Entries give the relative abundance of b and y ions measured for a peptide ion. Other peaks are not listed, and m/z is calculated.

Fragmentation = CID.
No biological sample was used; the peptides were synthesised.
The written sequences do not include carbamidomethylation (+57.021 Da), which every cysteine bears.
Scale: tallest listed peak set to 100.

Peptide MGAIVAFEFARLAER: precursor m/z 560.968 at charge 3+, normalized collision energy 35
<pre>
(175.119 1) y_1
(189.069 6) b_2
(260.106 25) b_3
(304.162 1) y_2
(322.696 1) y_5^2
(358.214 1) y_6^2
(373.190 13) b_4
(375.199 1) y_3
(431.748 4) y_7^2
(472.259 10) b_5
(488.283 1) y_4
(496.270 4) y_8^2
(543.296 4) b_6
(569.804 14) y_9^2
(597.310 2) b_11^2
(605.322 51) y_10^2
(644.384 1) y_5
(654.857 100) y_11^2
(689.371 1) b_13^2
(690.364 1) b_7
(711.399 66) y_12^2
(715.421 1) y_6
(746.917 51) y_13^2
(775.428 83) y_14^2
(819.407 1) b_8
(862.489 1) y_7
(966.475 1) b_9
(1037.512 1) b_10
(1193.614 1) b_11
</pre>

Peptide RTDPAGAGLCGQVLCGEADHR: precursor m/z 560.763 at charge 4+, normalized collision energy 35
<pre>
(175.119 1) y_1
(187.095 1) b_3^2
(214.106 1) y_3^2
(235.622 1) b_4^2
(249.625 1) y_4^2
(258.156 1) b_2
(271.140 3) b_5^2
(282.117 1) y_7^3
(299.651 5) b_6^2
(312.178 1) y_2
(314.146 1) y_5^2
(335.169 13) b_7^2
(342.657 1) y_6^2
(363.680 16) b_8^2
(373.183 4) b_3
(395.521 1) y_10^3
(414.528 1) y_11^3
(420.222 20) b_9^2
(422.672 1) y_7^2
(427.205 1) y_3
(467.871 19) y_12^3
(470.236 5) b_4
(479.214 3) y_8^2
(498.242 3) y_4
(500.237 17) b_10^2
(505.566 13) y_13^3
(524.573 28) y_14^3
(528.748 5) y_9^2
(541.273 18) b_5
(548.252 17) y_15^3
(592.777 8) y_10^2
(598.294 15) b_6
(623.289 2) y_18^3
(627.284 1) y_5
(642.312 2) b_13^2
(661.632 1) y_19^3
(669.331 10) b_7
(684.306 2) y_6
(689.311 1) b_20^3
(695.314 1) y_20^3
(698.854 1) b_14^2
(701.304 100) y_12^2
(726.353 23) b_8
(757.846 19) y_13^2
(778.869 1) b_15^2
(786.356 45) y_14^2
(807.380 1) b_16^2
(821.875 2) y_15^2
(839.437 4) b_9
(844.337 1) y_7
(850.386 15) y_16^2
(871.901 1) b_17^2
(885.904 1) y_17^2
(907.420 1) b_18^2
(934.431 1) y_18^2
(957.421 1) y_8
(999.468 1) b_10
(1033.463 1) b_20^2
(1056.489 1) y_9
</pre>

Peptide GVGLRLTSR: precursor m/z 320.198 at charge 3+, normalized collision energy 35
<pre>
(157.097 9) b_2
(175.119 1) y_1
(182.103 1) y_3^2
(214.119 1) b_3
(238.645 1) y_4^2
(242.156 1) b_5^2
(262.151 1) y_2
(298.698 1) b_6^2
(316.696 1) y_5^2
(327.203 1) b_4
(349.221 1) b_7^2
(363.199 1) y_3
(373.238 1) y_6^2
(392.737 1) b_8^2
(401.748 100) y_7^2
(476.283 1) y_4
(483.304 1) b_5
(596.388 1) b_6
</pre>

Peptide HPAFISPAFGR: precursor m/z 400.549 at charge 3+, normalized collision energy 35
<pre>
(118.063 1) b_2^2
(175.119 1) y_1
(190.108 1) y_3^2
(225.627 1) y_4^2
(227.116 1) b_4^2
(232.140 2) y_2
(235.119 1) b_2
(274.153 100) y_5^2
(283.658 3) b_5^2
(306.156 1) b_3
(317.669 23) y_6^2
(327.174 45) b_6^2
(374.211 1) y_7^2
(375.700 3) b_7^2
(379.209 13) y_3
(411.219 5) b_8^2
(450.246 7) y_4
(453.224 5) b_4
(483.264 1) y_9^2
(484.753 3) b_9^2
(513.264 1) b_10^2
(531.790 1) y_10^2
(547.299 38) y_5
(566.309 19) b_5
(634.331 3) y_6
(653.341 32) b_6
(750.393 1) b_7
(821.430 1) b_8
(894.483 1) y_8
</pre>

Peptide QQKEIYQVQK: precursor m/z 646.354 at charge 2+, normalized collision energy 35
<pre>
(257.124 14) b_2
(275.171 19) y_2
(314.177 2) b_5^2
(374.240 26) y_3
(385.219 6) b_3
(454.248 3) y_7^2
(502.298 34) y_4
(509.272 3) b_8^2
(514.262 6) b_4
(518.295 83) y_8^2
(573.301 61) b_9^2
(582.325 37) y_9^2
(627.346 31) b_5
(665.362 97) y_5
(778.446 66) y_6
(790.409 12) b_6
(907.488 100) y_7
(918.468 4) b_7
(1017.536 17) b_8
(1035.583 61) y_8
(1145.595 24) b_9
(1163.642 10) y_9
</pre>